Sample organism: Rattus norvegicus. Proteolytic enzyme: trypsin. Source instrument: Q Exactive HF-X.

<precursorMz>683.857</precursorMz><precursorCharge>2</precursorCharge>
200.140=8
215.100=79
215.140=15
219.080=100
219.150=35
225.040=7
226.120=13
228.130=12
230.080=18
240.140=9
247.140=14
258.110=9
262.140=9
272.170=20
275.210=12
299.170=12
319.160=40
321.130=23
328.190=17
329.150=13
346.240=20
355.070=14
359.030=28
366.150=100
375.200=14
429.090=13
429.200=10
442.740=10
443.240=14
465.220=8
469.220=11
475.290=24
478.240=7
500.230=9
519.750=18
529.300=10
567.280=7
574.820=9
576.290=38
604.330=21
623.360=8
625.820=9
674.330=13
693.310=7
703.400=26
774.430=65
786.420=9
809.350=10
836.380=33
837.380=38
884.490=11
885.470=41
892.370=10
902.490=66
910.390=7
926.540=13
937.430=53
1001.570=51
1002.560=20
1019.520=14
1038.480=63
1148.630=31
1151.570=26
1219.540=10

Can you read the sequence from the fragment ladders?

The neutral mass is 1365.699 Da for the 2+ precursor at m/z 683.857.

y ions: C-terminus first, starting mass water plus a proton (19.018):
y2 275.210: +256.192 = perhaps K + K
y3 346.240: +71.030 = A
y4 475.290: +129.050 = E
y5 604.330: +129.040 = E
y6 703.400: +99.070 = V
y7 774.430: +71.030 = A
y8 902.490: +128.060 = Q
y9 1001.570: +99.080 = V
y10 1148.630: +147.060 = F
How far from the last y ion to MH+? 218.08 = perhaps A + M(+15.99), or M + S (order unknown)

Stepping through the b ions from the N-terminus, beginning from a proton (1.007):
b2 219.080: +218.073 = perhaps A + M(+15.99), or M + S (order unknown)
b3 366.150: +147.070 = F
b4 465.220: +99.070 = V

From these steps alone: [218.073 Da]FVQAVEEA[256.192 Da].

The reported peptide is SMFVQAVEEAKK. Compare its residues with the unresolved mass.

218.073: SM, 218.073 by calculation
256.192: KK, 256.190 by calculation
The peptide's calculated mass is 1365.696 Da.

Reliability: confident, 99%
Annotation:
mz,ion
219.080,b2
366.150,b3
902.490,y8
774.430,y7
1001.570,y9
885.470,y8-NH3
1148.630,y10
703.400,y6
475.290,y4
604.330,y5
346.240,y3
443.240,y8-NH3^2
375.200,internal FVQ
275.210,y2
299.170,internal VQA
884.490,y8-H2O
442.740,y8-H2O^2
429.200,internal AVEE
574.820,y10^2
200.140,internal AK
465.220,b4